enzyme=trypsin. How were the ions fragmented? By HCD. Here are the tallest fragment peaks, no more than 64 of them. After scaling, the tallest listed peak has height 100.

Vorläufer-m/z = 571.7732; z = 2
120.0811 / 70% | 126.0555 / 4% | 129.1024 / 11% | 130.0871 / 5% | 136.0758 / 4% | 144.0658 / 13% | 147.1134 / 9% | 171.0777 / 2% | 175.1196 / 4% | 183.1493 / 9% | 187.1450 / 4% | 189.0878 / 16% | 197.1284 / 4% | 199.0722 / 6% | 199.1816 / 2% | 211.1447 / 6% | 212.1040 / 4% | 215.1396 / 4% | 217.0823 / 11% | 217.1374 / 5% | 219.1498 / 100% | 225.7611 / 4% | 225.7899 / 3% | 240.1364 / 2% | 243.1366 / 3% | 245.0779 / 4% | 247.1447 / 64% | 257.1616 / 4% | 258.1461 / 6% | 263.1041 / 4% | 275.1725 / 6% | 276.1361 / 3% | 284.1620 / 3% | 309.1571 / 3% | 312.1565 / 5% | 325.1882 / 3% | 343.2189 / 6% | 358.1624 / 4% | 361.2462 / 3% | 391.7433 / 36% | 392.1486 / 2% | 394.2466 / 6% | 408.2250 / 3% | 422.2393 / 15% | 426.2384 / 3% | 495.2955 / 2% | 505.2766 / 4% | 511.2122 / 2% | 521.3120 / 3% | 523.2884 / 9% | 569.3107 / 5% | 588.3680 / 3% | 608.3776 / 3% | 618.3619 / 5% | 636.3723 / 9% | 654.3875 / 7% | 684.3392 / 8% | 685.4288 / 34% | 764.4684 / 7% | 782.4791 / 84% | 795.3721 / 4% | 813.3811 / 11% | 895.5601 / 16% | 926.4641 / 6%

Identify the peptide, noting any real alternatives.
DTLEDFFQK - 99%

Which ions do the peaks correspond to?
y1 = 147.1134, y2 = 275.1725, y3 = 422.2393, y4 = 569.3107, y5 = 684.3392, y6 = 813.3811, y7 = 926.4641, b2 = 217.0823, y1-H2O = 129.1024, y1-NH3 = 130.0871, y2-H2O = 257.1616, y2-NH3 = 258.1461, y6-H2O = 795.3721, b2-H2O = 199.0722, b3-H2O = 312.1565, a2 = 189.0878, int LED = 358.1624, int EDF = 392.1486, imm F = 120.0811

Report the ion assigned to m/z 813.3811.
Peak at m/z 813.3811, assigned y6: the last 6 residues (EDFFQK), charge 1+.

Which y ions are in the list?
y1, y2, y3, y4, y5, y6 and y7.

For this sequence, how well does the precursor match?
Theory gives m/z 571.7719; the error is then +2.4 ppm.

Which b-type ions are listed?
b2.